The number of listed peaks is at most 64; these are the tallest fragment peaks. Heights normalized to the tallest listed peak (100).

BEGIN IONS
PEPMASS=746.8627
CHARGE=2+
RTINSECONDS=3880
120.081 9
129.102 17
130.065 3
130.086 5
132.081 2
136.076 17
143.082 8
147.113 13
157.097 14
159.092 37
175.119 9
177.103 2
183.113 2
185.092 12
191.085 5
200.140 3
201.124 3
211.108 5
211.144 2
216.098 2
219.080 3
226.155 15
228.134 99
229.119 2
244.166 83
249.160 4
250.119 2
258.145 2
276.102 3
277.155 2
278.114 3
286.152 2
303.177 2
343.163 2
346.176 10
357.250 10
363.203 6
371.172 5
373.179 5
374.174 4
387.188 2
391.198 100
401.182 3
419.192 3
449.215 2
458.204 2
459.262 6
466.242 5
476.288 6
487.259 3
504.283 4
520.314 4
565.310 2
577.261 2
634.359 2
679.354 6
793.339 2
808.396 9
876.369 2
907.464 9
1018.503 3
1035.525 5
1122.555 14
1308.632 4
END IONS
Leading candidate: (+26)-SAWSQVENVYQR
Estimated confidence: probable, 85%
Modifications: an acetaldehyde adduct on the N-terminus; Calculated monoisotopic mass: 1491.7106 Da; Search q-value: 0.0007; Protein match: LemA family protein (TDE_0955, Q73P44); Organism: Treponema denticola; Measured neutral mass: 1491.711 Da; Order taken from the database: S1-A2
Assignments: [(136.076, "Y immonium"), (157.097, "a2"), (159.092, "W immonium"), (175.119, "y1"), (185.092, "b2"), (286.152, "y2-NH3"), (303.177, "y2"), (343.163, "int. VEN"), (371.172, "b3"), (391.198, "int. VYQ"), (449.215, "y3-NH3"), (458.204, "b4"), (466.242, "y3"), (565.310, "y4"), (679.354, "y5"), (808.396, "y6"), (907.464, "y7"), (1018.503, "y8-NH3"), (1035.525, "y8"), (1122.555, "y9"), (1308.632, "y10")]

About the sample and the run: Biological source: Treponema denticola ATCC 35405. Sample details: strain: ATCC 35405. Proteins were cut into peptides with trypsin. Run on Q Exactive, fragmented with HCD.